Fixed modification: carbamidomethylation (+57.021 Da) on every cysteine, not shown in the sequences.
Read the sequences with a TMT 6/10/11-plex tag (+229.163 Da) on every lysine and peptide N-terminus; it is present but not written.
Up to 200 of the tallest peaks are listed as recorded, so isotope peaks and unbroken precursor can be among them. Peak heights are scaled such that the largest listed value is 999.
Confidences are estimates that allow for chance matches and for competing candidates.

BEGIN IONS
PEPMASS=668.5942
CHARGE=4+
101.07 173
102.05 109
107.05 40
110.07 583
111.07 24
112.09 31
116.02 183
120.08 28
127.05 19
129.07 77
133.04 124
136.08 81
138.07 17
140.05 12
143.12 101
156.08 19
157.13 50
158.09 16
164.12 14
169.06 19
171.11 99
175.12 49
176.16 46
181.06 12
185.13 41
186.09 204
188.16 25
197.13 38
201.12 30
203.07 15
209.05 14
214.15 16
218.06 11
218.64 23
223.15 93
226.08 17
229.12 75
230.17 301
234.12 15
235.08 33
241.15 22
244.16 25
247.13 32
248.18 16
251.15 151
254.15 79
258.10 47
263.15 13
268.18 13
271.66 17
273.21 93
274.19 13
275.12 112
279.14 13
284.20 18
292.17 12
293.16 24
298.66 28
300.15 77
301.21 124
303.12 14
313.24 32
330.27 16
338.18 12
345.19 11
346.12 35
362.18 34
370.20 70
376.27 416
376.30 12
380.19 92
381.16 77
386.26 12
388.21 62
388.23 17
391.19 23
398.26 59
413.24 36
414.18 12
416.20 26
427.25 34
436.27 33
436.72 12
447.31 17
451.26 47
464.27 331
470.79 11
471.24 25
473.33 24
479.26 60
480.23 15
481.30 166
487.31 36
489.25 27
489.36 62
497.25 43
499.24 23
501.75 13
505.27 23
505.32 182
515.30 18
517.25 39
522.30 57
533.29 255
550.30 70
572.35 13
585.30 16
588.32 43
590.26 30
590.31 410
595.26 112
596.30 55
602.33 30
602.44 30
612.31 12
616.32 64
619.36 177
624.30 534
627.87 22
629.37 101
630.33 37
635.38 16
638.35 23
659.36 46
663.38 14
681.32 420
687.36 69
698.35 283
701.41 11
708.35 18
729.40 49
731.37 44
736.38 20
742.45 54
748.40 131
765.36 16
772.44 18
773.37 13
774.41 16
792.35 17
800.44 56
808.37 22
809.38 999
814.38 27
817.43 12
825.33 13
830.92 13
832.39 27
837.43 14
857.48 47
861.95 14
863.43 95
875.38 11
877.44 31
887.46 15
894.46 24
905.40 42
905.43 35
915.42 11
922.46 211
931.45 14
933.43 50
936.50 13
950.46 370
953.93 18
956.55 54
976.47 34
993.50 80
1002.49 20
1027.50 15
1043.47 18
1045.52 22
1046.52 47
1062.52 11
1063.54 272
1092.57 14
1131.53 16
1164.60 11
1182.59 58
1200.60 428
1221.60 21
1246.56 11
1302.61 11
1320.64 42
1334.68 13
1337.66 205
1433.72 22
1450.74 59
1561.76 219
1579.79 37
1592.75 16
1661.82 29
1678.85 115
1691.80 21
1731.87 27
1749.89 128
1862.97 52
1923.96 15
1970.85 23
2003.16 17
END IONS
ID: AYCGQLAVELHHLSDENEK
Reliability: very high, 99%
Cleavages seen: 18 of 18; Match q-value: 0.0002; Organism: Nematostella vectensis
Peak labels: 101.07 Q immonium, 102.05 E immonium, 110.07 H immonium, 111.07 H immonium 13C, 133.04 C(cam) immonium, 136.08 Y immonium, 143.12 int AV-CO, 157.13 int LA-CO, 158.09 int GQ-CO, 171.11 int AV, 185.13 int LA, 186.09 int GQ, 201.12 int LS, 203.07 int SD, 218.06 int CG, 223.15 int LH-CO, 229.12 int VE, 230.17 whole tag, 244.16 y2-H2O²⁺, 247.13 int HH-CO, 251.15 int LH, 273.21 a1, 275.12 int HH, 284.20 int LAV, 300.15 int AVE, 301.21 b1, 338.18 int HLS, 346.12 int CGQ, 362.18 int ELH-H2O, 376.27 y1, 380.19 int ELH, 388.21 int LHH, 413.24 int LAVE, 436.27 a2, 464.27 b2, 479.26 int VELH, 487.31 y2-H2O, 505.32 y2, 517.25 int ELHH, 596.30 a3, 602.33 y3-NH3, 619.36 y3, 624.30 b3, 681.32 b4, 731.37 y4-NH3, 736.38 b11²⁺, 748.40 y4, 792.35 b5-NH3, 809.38 b5, 830.92 y12-H2O²⁺, 863.43 y5, 894.46 a6, 905.43 b6-NH3, 922.46 b6, 933.43 y6-NH3, 950.46 y6, 976.47 b7-NH3, 993.50 b7, 1045.52 y7-H2O, 1046.52 y7-NH3, 1063.54 y7, 1092.57 b8, 1182.59 y8-H2O, 1200.60 y8, 1221.60 b9, 1320.64 y9-NH3, 1334.68 b10, 1337.66 y9, 1433.72 y10-NH3, 1450.74 y10, 1561.76 y11-H2O, 1579.79 y11, 1661.82 y12-NH3, 1678.85 y12, 1731.87 y13-H2O, 1749.89 y13, 1862.97 y14, 1923.96 b15

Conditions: This sample is of Nematostella vectensis origin. Digestion of the proteins employed trypsin. Instrument = Q Exactive.